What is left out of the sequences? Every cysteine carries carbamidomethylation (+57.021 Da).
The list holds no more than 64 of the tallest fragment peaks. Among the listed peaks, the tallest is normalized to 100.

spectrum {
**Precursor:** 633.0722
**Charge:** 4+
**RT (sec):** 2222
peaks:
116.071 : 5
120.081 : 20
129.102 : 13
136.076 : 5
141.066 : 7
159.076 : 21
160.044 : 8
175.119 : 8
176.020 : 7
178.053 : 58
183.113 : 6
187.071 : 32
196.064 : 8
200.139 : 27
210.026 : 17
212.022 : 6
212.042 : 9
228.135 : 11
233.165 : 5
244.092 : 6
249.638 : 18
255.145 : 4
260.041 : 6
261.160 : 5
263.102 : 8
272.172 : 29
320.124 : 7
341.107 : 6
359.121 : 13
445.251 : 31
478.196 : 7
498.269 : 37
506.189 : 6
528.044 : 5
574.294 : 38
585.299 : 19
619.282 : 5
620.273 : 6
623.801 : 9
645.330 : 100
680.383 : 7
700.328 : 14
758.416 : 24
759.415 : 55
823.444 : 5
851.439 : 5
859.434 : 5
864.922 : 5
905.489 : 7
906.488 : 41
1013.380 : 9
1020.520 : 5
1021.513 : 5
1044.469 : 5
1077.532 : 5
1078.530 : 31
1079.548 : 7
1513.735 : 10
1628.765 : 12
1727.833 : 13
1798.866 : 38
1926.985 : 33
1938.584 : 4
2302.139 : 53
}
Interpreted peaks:
mz,ion
175.12,y1+ +R
272.17,y2+ +P
498.27,y4+ +PE
249.64,y4++
585.30,y5+ +S
700.33,y6+ +D
1513.74,y14+
1628.77,y15+ +D
1727.83,y16+ +V
1798.87,y17+ +A
1020.52,y19++ +LK
2302.14,y21+ +DF
228.14,b2+ +NL
255.15,y2-NH3+
200.14,a2+
120.08,F immonium
Suggested sequence: NLDFLKAVDTNRASVGQDSPEPR
Chance of being right: 99%
Formula: C107H173N33O38; Calculated monoisotopic mass: 2528.2619 Da; Error: -0.9 ppm; Matched intensity: 31%; Species: Homo sapiens; Neutral mass: 2528.260 Da; Residues whose order the peaks leave open: N1-L2, D3-F4, L5-K6, T10-Q17, P20-E21

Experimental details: The sample originates from Homo sapiens. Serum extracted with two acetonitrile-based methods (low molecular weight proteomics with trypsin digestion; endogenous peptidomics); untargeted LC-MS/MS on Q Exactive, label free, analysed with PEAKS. The sample: material: serum. Prep note: protease digestion skipped. Note that the instrument was Q Exactive.